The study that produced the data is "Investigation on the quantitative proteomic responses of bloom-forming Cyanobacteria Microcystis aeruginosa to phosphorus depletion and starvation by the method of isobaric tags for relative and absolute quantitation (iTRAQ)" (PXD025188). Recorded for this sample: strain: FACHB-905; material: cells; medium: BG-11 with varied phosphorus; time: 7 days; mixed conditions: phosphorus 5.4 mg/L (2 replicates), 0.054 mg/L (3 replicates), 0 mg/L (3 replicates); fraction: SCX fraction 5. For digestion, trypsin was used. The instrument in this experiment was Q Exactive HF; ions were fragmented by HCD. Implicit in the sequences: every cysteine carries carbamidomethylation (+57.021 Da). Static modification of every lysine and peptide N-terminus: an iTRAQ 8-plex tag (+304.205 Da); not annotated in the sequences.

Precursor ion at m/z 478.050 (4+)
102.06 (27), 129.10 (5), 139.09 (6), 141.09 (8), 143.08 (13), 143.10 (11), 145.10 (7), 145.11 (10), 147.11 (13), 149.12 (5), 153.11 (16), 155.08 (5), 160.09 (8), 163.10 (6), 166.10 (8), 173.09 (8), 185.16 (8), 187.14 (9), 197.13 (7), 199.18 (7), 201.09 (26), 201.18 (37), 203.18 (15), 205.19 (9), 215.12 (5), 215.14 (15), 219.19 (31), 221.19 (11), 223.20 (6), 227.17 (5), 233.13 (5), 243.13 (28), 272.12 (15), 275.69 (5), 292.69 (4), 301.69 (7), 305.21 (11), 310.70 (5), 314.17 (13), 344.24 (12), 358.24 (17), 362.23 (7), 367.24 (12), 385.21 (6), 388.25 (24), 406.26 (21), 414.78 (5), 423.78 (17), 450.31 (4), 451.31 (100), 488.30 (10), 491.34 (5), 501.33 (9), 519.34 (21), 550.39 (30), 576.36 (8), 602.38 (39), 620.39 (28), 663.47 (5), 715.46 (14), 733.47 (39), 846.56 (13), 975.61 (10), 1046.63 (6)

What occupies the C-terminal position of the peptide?
K (lysine).

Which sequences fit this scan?
* TLTLLEAAELVK (secure)

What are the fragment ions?
mz,ion
451.31,y1+
733.47,b4+
602.38,b3-H2O+
550.39,y2+
243.13,int LE
620.39,b3+
102.06,Imm-E
201.09,int EA
388.25,y4-NH3++
406.26,b1+
519.34,b2+
272.12,int EAA
215.14,int LT
715.46,b4-H2O+
314.17,int LEA
846.56,b5+
143.08,int AA
305.21,whole tag
187.14,int LT-CO
501.33,b2-H2O+
173.09,int EA-CO
199.18,int LL-CO
197.13,int LT-H2O
385.21,int LEAA
1046.63,b7+
663.47,y3+
275.69,y2++
227.17,int LL
491.34,a2+

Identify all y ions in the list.
y1, y2 and y3.